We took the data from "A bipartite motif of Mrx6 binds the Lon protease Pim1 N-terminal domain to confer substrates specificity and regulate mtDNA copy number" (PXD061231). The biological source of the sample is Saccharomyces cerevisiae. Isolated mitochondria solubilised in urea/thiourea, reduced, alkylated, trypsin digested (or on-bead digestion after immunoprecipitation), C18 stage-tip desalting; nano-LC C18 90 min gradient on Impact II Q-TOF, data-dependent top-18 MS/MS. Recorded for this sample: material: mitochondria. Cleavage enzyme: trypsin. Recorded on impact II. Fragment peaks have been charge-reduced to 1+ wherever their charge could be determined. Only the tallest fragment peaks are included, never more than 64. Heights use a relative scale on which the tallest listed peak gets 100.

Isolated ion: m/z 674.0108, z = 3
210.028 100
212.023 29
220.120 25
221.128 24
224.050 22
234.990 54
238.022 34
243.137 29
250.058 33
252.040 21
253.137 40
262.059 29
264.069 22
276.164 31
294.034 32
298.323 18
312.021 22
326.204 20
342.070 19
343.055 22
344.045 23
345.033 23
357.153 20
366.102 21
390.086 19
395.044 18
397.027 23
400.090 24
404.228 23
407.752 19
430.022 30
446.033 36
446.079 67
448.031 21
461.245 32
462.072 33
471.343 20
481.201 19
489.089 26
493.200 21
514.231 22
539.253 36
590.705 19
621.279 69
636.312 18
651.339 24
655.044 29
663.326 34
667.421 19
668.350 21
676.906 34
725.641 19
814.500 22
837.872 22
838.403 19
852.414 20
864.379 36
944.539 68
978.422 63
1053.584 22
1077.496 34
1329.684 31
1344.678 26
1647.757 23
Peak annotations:
mz,ion
276.164,y2
404.228,y3
407.752,b7++
461.245,y4
481.201,y9-NH3++
539.253,y10++
621.279,y5
667.421,b6
814.500,b7
864.379,y7
978.422,y9
1077.496,y10
Peptide call: RVIGQLFEVGGGWC(cam)GQTR (99%)
Mods: carbamidomethylation on C14 | Monoisotopic mass: 2019.0109 Da | Bonds covered: 9 of 17 | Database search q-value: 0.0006 | Species: Saccharomyces cerevisiae | Precursor neutral mass: 2019.011 Da